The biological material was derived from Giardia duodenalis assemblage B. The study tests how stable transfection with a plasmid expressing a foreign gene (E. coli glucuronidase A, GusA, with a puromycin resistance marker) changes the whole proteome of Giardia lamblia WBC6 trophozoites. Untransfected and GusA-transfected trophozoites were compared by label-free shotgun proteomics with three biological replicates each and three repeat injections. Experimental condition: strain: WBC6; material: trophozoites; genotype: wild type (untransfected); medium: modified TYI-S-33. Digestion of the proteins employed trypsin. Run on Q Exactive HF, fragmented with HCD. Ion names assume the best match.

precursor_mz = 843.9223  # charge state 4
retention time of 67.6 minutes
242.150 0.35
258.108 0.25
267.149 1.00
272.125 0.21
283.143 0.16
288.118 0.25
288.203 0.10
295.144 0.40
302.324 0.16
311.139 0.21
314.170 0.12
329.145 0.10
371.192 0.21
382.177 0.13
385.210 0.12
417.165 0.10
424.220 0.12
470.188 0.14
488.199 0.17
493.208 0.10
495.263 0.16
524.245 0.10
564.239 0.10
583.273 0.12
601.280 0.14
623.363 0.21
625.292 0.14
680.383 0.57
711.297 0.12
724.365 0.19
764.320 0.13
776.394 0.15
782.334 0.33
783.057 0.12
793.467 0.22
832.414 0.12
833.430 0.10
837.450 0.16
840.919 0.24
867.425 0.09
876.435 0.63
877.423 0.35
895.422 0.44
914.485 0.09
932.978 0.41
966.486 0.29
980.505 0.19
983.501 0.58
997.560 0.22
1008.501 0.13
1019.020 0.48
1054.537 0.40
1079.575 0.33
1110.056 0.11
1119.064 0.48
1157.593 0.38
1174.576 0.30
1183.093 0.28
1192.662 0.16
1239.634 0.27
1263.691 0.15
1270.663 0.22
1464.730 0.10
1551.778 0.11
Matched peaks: [(288.20, "y2 +LR"), (623.36, "y5 +PTH"), (680.38, "y6 +G"), (793.47, "y7 +L"), (997.56, "y9 +GF"), (1157.59, "y10 +C[Carbamidomethyl]"), (1270.66, "y11 +L"), (1551.78, "y14 +SGH"), (776.39, "y14++"), (840.92, "y15++ +E"), (876.44, "y16++ +A"), (932.98, "y17++ +L"), (983.50, "y18++ +T"), (1019.02, "y19++ +A"), (1054.54, "y20++ +A"), (1119.06, "y21++ +E"), (1183.09, "y22++ +Q"), (1239.63, "y23++ +L"), (295.14, "b2 +FF"), (382.18, "b3 +S"), (711.30, "b6 +EAE"), (782.33, "b7 +A"), (895.42, "b8 +I"), (1008.50, "b9 +L"), (724.37, "y13-NH3++"), (832.41, "y15-NH3++"), (867.43, "y16-H2O++"), (1110.06, "y21-H2O++"), (1174.58, "y22-NH3++"), (493.21, "b4-H2O"), (564.24, "b5-H2O"), (764.32, "b7-H2O"), (267.15, "a2"), (980.51, "a9"), (242.15, "int(LQ)"), (258.11, "int(QE)"), (272.13, "int(AEA)"), (288.12, "int(SEA)"), (314.17, "int(EAI)"), (329.15, "int(QEA)"), (371.19, "int(LQE)"), (385.21, "int(AEAI)")]
Possible peptides:
* FFSEAEAILQEAATLAESGHLC[Carbamidomethyl]GFLGPTHLR	firm, 99%
Chemical formula: C151H230N40O46S
Calculated monoisotopic mass: 3371.6609 Da
Mass error: -0.2 ppm
Intensity explained: 76%
Observed mass: 3371.660 Da
Stretches of unproven order: E4-E6, S18-H20, G23-F24, P27-H29, L30-R31